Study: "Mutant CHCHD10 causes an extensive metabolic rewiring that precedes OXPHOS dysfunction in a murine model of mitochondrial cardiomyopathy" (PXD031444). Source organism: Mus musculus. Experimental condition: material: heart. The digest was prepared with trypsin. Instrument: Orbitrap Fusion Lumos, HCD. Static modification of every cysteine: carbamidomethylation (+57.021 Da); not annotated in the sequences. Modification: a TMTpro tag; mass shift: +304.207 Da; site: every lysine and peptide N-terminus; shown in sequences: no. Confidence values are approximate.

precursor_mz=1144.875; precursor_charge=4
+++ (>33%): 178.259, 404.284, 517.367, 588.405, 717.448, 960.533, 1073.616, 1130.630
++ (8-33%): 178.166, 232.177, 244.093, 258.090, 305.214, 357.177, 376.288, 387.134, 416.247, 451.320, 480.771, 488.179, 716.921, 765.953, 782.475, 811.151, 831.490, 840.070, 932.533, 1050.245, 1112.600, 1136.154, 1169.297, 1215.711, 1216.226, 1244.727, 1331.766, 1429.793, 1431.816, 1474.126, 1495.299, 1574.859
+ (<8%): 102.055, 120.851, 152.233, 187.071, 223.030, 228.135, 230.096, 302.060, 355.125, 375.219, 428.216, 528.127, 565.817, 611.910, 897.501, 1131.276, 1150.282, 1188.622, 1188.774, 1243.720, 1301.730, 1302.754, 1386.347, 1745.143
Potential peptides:
  VLAENEIGIGEPCETTEPVKAAEVPAPIRDLSMK | strong, 90%
Modified residues: only the fixed ones | Calculated mass: 4575.4750 Da | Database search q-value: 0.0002 | Taxon: Mus musculus | Order not fixed by the main ion series: G10-E11, P12-E17, P18-E23, P25-R29, L31-M33
Ions assigned: 451.320 y1, 782.475 y4, 897.501 y5, 1431.816 y10, 765.953 y11^2+, 1215.711 y17^2+, 404.284 b1, 517.367 b2, 588.405 b3, 717.448 b4, 831.490 b5, 960.533 b6, 1073.616 b7, 1130.630 b8, 1243.720 b9, 1429.793 b11, 376.288 a1, 932.533 a6, 187.071 int(GE), 228.135 int(GIG), 230.096 int(PC-28), 244.093 int(EN), 258.090 int(PC), 357.177 int(NEI), 387.134 int(EPC), 428.216 int(LAEN), 488.179 int(PCET), 102.055 Imm-E, 305.214 intact tag, 1244.727 b9 13C